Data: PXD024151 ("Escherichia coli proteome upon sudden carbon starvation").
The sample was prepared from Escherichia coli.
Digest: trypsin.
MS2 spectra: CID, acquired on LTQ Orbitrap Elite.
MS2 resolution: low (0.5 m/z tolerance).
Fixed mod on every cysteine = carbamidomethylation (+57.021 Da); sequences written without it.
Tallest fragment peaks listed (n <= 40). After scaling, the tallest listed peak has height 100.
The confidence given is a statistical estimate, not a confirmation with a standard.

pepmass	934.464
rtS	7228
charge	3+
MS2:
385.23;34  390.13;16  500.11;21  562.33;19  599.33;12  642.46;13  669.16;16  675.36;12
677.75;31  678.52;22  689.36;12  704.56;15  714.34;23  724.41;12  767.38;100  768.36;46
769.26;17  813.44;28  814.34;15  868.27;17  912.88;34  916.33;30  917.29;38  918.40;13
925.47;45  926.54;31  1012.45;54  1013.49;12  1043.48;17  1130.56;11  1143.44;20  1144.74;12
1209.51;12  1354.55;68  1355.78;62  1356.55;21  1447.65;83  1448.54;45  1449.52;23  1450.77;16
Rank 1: VGDSKVQVVMSDMAPNMSGTPAVDIPR
Est. probability: 99%
Modified residues: none | Elemental formula: C117H197N33O40S3 | Calculated mass: 2800.3558 Da | Explained intensity: 64% | Bonds covered: 12 of 26 | Taxon: Escherichia coli | Precursor neutral mass: 2800.370 Da
Fragment annotation: y3 at 385.23 | y4 at 500.11 | y5 at 599.33 | y13(2+) at 677.75 | b7 at 714.34 | b14(2+) at 724.41 | y7 at 767.38 | y7+i at 768.36 | b8 at 813.44 | b8+i at 814.34 | y9 at 925.47 | y9+i at 926.54 | y10 at 1012.45 | y10+i at 1013.49 | b10 at 1043.48 | b11 at 1130.56 | y11 at 1143.44 | b24(2+) at 1209.51 | y13 at 1354.55 | b14 at 1447.65 | b14+i at 1448.54